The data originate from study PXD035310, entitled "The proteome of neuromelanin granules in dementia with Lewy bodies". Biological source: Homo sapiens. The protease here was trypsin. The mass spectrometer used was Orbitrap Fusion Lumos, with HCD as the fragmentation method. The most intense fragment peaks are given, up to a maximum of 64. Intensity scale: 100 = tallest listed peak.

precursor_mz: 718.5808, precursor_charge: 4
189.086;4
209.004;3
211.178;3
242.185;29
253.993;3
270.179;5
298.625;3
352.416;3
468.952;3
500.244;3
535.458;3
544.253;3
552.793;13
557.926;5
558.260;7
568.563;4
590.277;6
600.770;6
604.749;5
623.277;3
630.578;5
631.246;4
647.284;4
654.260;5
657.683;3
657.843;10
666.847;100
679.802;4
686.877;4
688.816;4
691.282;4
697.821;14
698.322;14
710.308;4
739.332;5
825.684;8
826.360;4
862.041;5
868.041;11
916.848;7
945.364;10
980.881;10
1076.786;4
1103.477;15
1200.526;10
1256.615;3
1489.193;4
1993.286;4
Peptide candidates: {"(+57.02)-VIQWC(+57.02)THHKDDPPPPEDDENKEK": "35%", "none of these": "65%"}
Measured neutral mass: 2870.294 Da
Annotation:
| m/z | ion |
|---|---|
| 242.19 | a_2 |
| 270.18 | b_2 |
| 557.93 | b_13³⁺ |
| 558.26 | b_13³⁺ M+1 |
| 590.28 | b_14³⁺ |
| 600.77 | y_10²⁺ |
| 688.82 | y_12-H2O²⁺ |
| 697.82 | y_12²⁺ |
| 698.32 | y_12²⁺ M+1 |
| 739.33 | b_11²⁺ |
| 868.04 | y_21³⁺ |
| 1103.48 | y_9 |
| 1200.53 | y_10 |